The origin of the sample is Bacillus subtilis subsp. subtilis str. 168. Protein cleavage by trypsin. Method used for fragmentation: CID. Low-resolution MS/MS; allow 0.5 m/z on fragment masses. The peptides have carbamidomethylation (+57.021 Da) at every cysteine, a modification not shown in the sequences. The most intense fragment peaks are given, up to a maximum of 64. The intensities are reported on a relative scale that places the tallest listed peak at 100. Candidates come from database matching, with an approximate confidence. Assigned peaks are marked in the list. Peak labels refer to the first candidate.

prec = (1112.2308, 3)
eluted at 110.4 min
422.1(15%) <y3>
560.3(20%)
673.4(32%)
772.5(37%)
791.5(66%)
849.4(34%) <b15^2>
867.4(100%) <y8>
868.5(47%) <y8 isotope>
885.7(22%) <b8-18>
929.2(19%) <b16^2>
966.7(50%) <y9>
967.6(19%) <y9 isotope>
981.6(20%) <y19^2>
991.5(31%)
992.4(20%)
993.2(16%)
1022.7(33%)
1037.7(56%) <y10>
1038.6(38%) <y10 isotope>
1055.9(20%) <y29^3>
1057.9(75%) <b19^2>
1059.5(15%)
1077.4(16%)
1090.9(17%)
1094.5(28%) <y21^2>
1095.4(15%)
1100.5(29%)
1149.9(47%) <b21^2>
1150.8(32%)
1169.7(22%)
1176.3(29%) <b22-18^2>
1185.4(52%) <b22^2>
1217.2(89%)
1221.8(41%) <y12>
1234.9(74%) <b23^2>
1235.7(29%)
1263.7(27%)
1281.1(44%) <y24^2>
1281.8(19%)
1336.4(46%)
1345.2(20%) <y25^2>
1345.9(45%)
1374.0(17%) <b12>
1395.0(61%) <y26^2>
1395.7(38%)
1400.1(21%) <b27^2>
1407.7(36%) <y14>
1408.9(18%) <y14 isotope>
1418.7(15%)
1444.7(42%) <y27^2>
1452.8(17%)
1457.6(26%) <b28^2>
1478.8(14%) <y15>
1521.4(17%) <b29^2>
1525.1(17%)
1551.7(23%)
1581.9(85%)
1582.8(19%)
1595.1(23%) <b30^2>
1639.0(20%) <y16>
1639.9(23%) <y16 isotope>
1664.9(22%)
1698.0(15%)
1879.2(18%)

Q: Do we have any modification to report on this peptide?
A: The answer is no.

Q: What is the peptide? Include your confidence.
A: IGNYVVEKPFILGHECAGEIAAVGSSVDQFK (0.99)

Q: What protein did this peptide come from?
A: Sorbitol dehydrogenase (gutB, Q06004), residues 57 to 87.

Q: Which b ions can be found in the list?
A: b12, b15, b16, b19, b21, b22, b23, b27, b28, b29 and b30.